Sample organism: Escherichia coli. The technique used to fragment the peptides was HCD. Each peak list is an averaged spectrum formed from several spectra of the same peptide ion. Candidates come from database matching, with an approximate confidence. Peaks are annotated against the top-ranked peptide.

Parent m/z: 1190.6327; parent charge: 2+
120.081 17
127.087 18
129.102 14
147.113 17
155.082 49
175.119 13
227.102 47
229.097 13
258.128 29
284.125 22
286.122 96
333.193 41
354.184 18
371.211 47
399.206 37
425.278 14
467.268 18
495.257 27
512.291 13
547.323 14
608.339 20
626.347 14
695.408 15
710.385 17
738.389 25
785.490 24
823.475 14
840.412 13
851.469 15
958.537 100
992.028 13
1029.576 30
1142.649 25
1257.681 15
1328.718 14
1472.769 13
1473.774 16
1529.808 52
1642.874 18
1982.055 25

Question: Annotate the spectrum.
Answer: 147.113 (y1); 333.193 (y2); 547.323 (y4); 958.537 (y8); 1029.576 (y9); 1142.649 (y10); 1257.681 (y11); 1328.718 (y12); 1472.769 (y14); 1529.808 (y15); 1642.874 (y16); 1982.055 (y19); 155.082 (b2); 286.122 (b3); 399.206 (b4); 738.389 (b7); 851.469 (b8); 129.102 (y1-H2O); 127.087 (a2); 258.128 (a3); 371.211 (a4); 710.385 (a7); 823.475 (a8); 227.102 (int(PE)); 229.097 (int(PM)); 626.347 (int(PSNLTI)); 1473.774 (y14 isotope)

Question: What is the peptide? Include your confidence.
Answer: GPMLPELLGGSADLAPSNLTIWK, 0.99

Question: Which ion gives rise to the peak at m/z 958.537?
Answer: That's y8 at m/z 958.537, in other words the last 8 residues (PSNLTIWK), charge 1+.

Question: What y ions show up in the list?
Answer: y1, y2, y4, y8, y9, y10, y11, y12, y14, y15, y16 and y19.

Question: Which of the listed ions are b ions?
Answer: b2, b3, b4, b7 and b8.

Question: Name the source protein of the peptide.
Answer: Transketolase 2 (tktB, P33570), residues 368 to 390.